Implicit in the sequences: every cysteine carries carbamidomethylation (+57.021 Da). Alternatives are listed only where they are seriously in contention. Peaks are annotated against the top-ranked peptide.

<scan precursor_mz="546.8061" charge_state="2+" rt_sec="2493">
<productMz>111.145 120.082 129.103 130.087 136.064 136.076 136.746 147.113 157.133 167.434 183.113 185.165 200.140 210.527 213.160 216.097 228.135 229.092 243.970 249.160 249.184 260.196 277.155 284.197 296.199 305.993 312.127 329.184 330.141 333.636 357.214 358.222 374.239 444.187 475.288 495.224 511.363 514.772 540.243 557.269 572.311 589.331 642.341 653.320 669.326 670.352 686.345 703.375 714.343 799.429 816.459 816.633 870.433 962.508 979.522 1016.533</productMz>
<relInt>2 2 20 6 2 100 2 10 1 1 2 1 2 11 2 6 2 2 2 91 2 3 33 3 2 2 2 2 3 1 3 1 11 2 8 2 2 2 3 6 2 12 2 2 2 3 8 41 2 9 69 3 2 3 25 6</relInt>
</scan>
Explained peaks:
ion	m/z
y1-H2O	129.103
y1-NH3	130.087
immonium Y	136.076
y1	147.113
internal LN-CO	200.140
internal NT	216.097
internal LN	228.135
internal NN	229.092
a2	249.160
y2	260.196
b2	277.155
internal TNL	329.184
internal NNT	330.141
y3-NH3	357.214
y3	374.239
internal NNTN	444.187
y4	475.288
y5	589.331
y6-NH3	686.345
y6	703.375
y7-NH3	799.429
y7	816.459
y8	979.522
Candidates, best first:
  IYLNNTNLK (confidence 99%)
Chemical formula: C49H81N13O15; Theoretical neutral mass: 1091.5975 Da; Cleavages seen: 8 of 8; From protein: DNA-(apurinic or apyrimidinic site) lyase (CD630_01910, Q18CT2); Species: Clostridioides difficile; Precursor neutral mass: 1091.598 Da; Residues the ladder does not order: none

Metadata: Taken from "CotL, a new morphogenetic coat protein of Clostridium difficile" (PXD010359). The sample comes from Clostridioides difficile 630. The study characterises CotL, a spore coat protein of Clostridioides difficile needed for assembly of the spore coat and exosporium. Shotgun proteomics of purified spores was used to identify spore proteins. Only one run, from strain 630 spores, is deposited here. The sample: strain: 630; material: spores; extract: total spore proteins, urea 8 M. Enzyme: trypsin. Spectra were acquired by HCD fragmentation; the instrument was Q Exactive HF.